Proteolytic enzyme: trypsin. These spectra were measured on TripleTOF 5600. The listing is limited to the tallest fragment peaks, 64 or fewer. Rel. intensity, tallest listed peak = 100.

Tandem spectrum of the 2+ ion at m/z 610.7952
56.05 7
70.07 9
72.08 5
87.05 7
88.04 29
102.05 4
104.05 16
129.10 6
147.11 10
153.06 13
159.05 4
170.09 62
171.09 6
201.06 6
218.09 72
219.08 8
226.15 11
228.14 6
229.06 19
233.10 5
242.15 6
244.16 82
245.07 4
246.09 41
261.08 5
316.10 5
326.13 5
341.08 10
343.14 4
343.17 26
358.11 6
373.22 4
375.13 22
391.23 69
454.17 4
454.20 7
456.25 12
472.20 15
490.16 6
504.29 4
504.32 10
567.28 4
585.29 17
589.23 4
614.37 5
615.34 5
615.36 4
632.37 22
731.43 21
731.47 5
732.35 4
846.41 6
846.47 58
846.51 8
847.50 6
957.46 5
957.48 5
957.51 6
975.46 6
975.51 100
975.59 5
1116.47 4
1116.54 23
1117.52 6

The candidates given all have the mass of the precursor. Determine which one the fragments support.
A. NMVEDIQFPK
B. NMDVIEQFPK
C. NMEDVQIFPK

C fits best. Counting the matched b and y ions gives 7 for A, 5 for B and 12 for C.

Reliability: confident
Peak annotations:
147.11 → y(1) +K
244.16 → y(2) +P
391.23 → y(3) +F
504.32 → y(4) +I
632.37 → y(5) +Q
731.43 → y(6) +V
846.47 → y(7) +D
975.51 → y(8) +E
246.09 → b(2) +NM
375.13 → b(3) +E
490.16 → b(4) +D
589.23 → b(5) +V
129.10 → y(1)-H2O
226.15 → y(2)-H2O
373.22 → y(3)-H2O
615.36 → y(5)-NH3
957.51 → y(8)-H2O
229.06 → b(2)-NH3
358.11 → b(3)-NH3
87.05 → a(1)
218.09 → a(2)
228.14 → int VQ
233.10 → int ME-CO
242.15 → int QI
245.07 → int ED
261.08 → int ME
456.25 → int DVQI
472.20 → int EDVQ
70.07 → Imm-P
72.08 → Imm-V
88.04 → Imm-D
102.05 → Imm-E
104.05 → Imm-M